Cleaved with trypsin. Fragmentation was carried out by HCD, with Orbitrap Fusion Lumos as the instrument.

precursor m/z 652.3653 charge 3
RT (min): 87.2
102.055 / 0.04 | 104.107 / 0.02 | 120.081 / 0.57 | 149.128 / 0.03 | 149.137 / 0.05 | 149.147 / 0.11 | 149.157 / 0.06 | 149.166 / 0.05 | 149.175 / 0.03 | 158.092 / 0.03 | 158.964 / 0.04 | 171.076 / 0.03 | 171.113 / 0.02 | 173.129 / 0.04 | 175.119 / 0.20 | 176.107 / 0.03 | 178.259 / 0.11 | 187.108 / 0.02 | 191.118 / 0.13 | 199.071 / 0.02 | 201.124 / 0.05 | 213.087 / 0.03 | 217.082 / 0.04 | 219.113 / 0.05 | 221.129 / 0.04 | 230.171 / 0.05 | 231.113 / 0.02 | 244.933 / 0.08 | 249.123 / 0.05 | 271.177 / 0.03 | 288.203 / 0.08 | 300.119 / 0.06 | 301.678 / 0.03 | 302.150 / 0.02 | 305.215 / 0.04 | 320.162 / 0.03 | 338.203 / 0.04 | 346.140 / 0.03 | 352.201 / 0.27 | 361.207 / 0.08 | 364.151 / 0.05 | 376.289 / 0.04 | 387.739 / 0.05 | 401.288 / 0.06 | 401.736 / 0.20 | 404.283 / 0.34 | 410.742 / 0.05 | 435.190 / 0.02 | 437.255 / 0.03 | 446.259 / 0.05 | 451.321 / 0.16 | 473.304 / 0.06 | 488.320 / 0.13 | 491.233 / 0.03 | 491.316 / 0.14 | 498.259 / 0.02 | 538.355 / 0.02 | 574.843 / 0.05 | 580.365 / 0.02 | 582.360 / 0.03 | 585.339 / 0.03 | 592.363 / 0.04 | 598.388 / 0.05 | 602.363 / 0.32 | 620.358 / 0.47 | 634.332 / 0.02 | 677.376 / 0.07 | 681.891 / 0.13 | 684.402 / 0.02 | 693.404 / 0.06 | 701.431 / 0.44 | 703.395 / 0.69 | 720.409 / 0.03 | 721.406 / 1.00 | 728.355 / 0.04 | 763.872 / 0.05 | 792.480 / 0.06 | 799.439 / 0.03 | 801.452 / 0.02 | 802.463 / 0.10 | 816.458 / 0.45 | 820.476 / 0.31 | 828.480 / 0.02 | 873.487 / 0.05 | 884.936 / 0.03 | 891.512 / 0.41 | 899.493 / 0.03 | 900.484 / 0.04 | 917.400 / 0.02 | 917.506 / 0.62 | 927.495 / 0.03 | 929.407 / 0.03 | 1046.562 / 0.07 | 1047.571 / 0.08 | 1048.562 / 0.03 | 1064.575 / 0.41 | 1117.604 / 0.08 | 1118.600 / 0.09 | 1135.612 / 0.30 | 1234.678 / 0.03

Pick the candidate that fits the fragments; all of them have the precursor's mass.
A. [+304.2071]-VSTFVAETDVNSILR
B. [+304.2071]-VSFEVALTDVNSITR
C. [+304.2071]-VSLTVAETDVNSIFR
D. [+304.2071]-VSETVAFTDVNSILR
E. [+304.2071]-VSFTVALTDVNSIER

Option: D; peptide: [+304.2071]-VSETVAFTDVNSILR.

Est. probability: 99%
Annotation: {"102.055": "immonium E", "120.081": "immonium F", "158.092": "y(1)-NH3", "171.113": "int(VA)", "173.129": "int(TV-CO)", "175.119": "y(1)", "191.118": "int(AF-CO)", "199.071": "int(SE-H2O)", "201.124": "int(TV)", "217.082": "int(SE)", "219.113": "int(AF)", "221.129": "int(FT-CO)", "231.113": "int(FT-H2O)", "249.123": "int(FT)", "271.177": "y(2)-NH3", "288.203": "y(2)", "302.150": "int(AFT-H2O)", "305.215": "whole tag", "320.162": "int(AFT)", "346.140": "int(FTD-H2O)", "364.151": "int(FTD)", "376.289": "a(1)", "401.288": "y(3)", "404.283": "b(1)", "435.190": "int(AFTD)", "473.304": "b(2)-H2O", "488.320": "y(4)", "491.316": "b(2)", "585.339": "y(5)-NH3", "592.363": "a(3)", "602.363": "y(5)", "620.358": "b(3)", "684.402": "y(6)-NH3", "701.431": "y(6)", "703.395": "b(4)-H2O", "721.406": "b(4)", "792.480": "a(5)", "799.439": "y(7)-NH3", "802.463": "b(5)-H2O", "816.458": "y(7)", "820.476": "b(5)", "891.512": "b(6)", "899.493": "y(8)-H2O", "900.484": "y(8)-NH3", "917.506": "y(8)", "1046.562": "y(9)-H2O", "1047.571": "y(9)-H2O M+1", "1064.575": "y(9)", "1117.604": "y(10)-H2O", "1118.600": "y(10)-H2O M+1", "1135.612": "y(10)", "1234.678": "y(11)"}